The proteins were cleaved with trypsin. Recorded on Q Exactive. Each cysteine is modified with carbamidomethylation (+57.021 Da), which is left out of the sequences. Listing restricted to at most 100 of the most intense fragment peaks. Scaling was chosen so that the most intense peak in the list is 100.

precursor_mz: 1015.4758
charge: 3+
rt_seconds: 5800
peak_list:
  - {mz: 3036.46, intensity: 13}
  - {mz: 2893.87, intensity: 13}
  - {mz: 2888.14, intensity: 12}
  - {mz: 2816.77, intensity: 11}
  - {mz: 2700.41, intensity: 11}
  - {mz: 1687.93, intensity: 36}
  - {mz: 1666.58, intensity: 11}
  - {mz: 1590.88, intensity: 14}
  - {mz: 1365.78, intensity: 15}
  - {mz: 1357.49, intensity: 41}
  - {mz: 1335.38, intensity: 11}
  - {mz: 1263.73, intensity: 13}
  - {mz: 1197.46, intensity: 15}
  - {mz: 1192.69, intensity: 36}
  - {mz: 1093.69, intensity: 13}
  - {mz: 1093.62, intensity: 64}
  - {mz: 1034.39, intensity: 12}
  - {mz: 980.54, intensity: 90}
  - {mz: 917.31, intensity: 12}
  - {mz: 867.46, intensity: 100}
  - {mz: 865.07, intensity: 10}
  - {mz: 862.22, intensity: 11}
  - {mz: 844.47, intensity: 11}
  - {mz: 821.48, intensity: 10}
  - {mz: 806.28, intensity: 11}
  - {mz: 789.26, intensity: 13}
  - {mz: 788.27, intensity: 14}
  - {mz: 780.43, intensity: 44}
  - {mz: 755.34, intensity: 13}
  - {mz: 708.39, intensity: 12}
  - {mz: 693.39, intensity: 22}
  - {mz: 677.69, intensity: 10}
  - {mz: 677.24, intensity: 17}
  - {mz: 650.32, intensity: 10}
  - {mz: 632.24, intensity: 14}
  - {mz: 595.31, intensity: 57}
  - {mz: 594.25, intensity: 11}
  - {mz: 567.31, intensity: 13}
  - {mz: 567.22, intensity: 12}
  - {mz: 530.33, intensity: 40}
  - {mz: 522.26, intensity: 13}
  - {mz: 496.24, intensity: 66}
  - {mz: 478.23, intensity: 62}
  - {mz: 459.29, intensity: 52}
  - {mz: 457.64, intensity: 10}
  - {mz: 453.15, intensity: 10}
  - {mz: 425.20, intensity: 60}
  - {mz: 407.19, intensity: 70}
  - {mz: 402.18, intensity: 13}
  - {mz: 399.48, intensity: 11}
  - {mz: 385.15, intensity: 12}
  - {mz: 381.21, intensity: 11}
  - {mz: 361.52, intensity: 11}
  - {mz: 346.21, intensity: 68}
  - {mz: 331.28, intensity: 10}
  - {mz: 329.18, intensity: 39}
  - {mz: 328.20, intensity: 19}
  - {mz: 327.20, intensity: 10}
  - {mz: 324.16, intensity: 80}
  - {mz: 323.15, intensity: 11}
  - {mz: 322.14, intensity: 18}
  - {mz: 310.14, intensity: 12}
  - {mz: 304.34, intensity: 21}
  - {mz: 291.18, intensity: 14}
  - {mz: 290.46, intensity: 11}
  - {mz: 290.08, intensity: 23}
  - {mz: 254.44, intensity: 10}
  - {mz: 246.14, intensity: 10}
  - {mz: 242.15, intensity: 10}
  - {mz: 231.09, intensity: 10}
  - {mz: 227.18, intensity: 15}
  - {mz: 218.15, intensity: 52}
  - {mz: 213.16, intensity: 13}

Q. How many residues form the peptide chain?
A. It contains 26 residues.

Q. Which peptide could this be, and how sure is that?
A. ECICNEEVYCPPETAVLLSSYALQAK
P(correct): 99%

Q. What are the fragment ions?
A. 218.15 = y2, 346.21 = y3, 459.29 = y4, 530.33 = y5, 693.39 = y6, 780.43 = y7, 867.46 = y8, 980.54 = y9, 1093.62 = y10, 1192.69 = y11, 1263.73 = y12, 1590.88 = y15, 1687.93 = y16, 844.47 = y16(2+), 290.08 = b2, 677.24 = b5, 806.28 = b6, 1034.39 = b8, 1197.46 = b9, 1357.49 = b10, 328.20 = y3-18, 329.18 = y3-17, 385.15 = b3-18, 788.27 = b6-18, 789.26 = b6-17, 917.31 = b7-18, 213.16 = VL internal, 227.18 = LL internal, 242.15 = LQ internal, 322.14 = SYA internal, 324.16 = PPE internal, 425.20 = PPET internal, 496.24 = PPETA internal, 595.31 = PPETAV internal